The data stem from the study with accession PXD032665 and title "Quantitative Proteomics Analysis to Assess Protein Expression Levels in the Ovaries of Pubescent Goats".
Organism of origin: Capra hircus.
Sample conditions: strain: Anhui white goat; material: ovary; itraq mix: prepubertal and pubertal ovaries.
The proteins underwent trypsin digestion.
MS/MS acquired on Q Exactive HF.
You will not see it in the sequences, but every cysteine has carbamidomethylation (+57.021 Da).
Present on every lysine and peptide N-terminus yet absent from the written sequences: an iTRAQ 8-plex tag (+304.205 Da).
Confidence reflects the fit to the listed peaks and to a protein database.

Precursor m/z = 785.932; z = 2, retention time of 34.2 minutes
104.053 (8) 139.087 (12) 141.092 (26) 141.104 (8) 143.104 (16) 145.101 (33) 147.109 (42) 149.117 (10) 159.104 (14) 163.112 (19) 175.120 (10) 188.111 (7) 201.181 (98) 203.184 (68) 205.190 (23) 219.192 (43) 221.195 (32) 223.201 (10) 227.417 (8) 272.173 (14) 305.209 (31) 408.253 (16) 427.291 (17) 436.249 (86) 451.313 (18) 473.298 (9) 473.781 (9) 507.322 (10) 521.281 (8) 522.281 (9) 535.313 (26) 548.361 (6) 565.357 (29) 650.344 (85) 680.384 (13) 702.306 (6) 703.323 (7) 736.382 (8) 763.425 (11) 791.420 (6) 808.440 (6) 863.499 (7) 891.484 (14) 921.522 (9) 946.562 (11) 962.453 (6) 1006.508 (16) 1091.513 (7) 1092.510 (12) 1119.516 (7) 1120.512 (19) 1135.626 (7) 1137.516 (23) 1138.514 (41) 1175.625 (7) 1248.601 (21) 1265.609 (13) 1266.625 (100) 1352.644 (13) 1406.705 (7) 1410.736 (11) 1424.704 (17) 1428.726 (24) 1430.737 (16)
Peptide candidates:
1) MVDLQN(deam)NK, probability 99%
PTMs: deamidation on N6
Molecular formula: C53[13C]14H115N17[15N]2O21S
Monoisotopic mass: 1569.8646 Da
Cleavages seen: 7 of 7
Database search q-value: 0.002
Neutral mass: 1569.849 Da
Order not fixed by the main ion series: none
Explained peaks: 451.313: y1, 565.357: y2, 680.384: y3, 808.440: y4, 921.522: y5, 1135.626: y7, 436.249: b1, 535.313: b2, 650.344: b3, 763.425: b4, 891.484: b5, 1006.508: b6, 791.420: y4-NH3, 408.253: a1, 507.322: a2, 104.053: imm. M, 305.209: whole tag